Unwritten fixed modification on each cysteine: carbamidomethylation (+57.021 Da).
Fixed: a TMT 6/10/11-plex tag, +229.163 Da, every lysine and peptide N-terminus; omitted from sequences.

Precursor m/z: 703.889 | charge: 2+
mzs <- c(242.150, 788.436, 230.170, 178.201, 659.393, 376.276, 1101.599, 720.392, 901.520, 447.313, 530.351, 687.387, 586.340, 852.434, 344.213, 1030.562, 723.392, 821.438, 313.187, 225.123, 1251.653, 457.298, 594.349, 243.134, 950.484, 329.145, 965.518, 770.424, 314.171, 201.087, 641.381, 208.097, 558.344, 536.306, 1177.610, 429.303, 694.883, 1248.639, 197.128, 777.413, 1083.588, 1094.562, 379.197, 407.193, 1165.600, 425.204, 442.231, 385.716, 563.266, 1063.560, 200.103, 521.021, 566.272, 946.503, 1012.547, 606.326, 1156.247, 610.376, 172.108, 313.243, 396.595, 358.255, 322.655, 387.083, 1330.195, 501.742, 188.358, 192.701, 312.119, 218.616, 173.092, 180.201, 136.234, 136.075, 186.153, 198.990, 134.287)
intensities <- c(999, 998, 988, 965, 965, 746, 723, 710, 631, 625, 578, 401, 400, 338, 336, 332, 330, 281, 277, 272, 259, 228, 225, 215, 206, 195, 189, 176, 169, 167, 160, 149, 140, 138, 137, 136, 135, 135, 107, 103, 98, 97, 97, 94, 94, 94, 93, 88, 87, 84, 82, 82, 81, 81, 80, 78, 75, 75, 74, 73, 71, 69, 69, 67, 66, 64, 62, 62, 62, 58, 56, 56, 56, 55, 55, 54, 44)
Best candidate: NLETPSCK
Certainty: very high, 99%
Runners-up: n/a
Mods: only the fixed ones
Calculated monoisotopic mass: 1405.7641 Da
Cleavages seen: 6 of 7
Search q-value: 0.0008
Protein: Adenylate kinase 2, mitochondrial (Ak2, Q9WTP6)
Species: Mus musculus
Precursor neutral mass: 1405.763 Da
Order not shown by the fragments: P5-S6
Interpreted peaks:
230.170 → intact tag
659.393 → a4
376.276 → y1
720.392 → y4
687.387 → b4
586.340 → b3
344.213 → b1
821.438 → y5
457.298 → b2
950.484 → y6
558.344 → a3
536.306 → y2
429.303 → a2
694.883 → parent-18^2
1063.560 → y7

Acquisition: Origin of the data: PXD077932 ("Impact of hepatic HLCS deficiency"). Derived from Mus musculus. Experimental condition: run type: fraction series; material: liver; genotype: Hlcs floxed; time: 24 h fasted; tmt mix: eGFP-injected control and iCre-injected Hlcs liver knockout; fraction: 1. The digesting enzyme was trypsin. Peptides were fragmented with HCD and the spectra were recorded on Orbitrap Fusion Lumos.